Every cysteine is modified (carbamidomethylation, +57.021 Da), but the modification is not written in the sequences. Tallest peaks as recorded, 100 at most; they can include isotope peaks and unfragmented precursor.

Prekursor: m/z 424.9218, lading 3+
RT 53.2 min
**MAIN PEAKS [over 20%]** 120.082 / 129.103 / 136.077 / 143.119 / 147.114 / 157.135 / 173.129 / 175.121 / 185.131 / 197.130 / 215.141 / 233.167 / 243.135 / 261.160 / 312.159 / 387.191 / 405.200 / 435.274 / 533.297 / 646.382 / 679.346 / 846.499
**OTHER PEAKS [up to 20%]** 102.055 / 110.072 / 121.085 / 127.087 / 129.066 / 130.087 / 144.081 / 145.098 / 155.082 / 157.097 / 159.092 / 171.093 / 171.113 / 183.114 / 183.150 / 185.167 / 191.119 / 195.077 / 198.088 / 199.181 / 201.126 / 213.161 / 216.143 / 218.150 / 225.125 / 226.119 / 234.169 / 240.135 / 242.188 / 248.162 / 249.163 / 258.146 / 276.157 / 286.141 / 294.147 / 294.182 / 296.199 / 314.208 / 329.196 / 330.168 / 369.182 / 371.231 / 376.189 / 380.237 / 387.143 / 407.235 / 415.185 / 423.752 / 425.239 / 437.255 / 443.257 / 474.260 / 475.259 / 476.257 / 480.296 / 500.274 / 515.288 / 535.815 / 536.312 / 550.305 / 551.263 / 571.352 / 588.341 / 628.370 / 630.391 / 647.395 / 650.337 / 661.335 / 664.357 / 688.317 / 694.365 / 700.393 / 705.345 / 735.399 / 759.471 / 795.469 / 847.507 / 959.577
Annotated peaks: immonium E (102.055); y1-H2O (129.103); y1-NH3 (130.087); y1 (147.114); a2 (157.135); b2 (185.131); y2-H2O (258.146); y2 (276.157); ISL-H2O internal (296.199); EIS-H2O internal (312.159); ISL internal (314.208); EIS internal (330.168); y6-H2O^2 (371.231); y6^2 (380.237); y3-H2O (387.191); y3 (405.200); LEIS internal (443.257); y8^2 (480.296); IKEE internal (500.274); y4-H2O (515.288); y4 (533.297); y9-H2O^2 (535.815); y9-H2O^2+i (536.312); y5-H2O (628.370); y5 (646.382); y6 (759.471); y7 (846.499); y7+i (847.507); y8 (959.577)
Match: ALEISLIKEEK - 0.99
Theoretical neutral mass: 1271.7337 Da
Matched intensity: 40%
Bonds covered: 9 of 10
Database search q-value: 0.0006
Measured neutral mass: 1271.744 Da

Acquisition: Digestion: trypsin. Instrument: Orbitrap Fusion Lumos; fragmentation: HCD.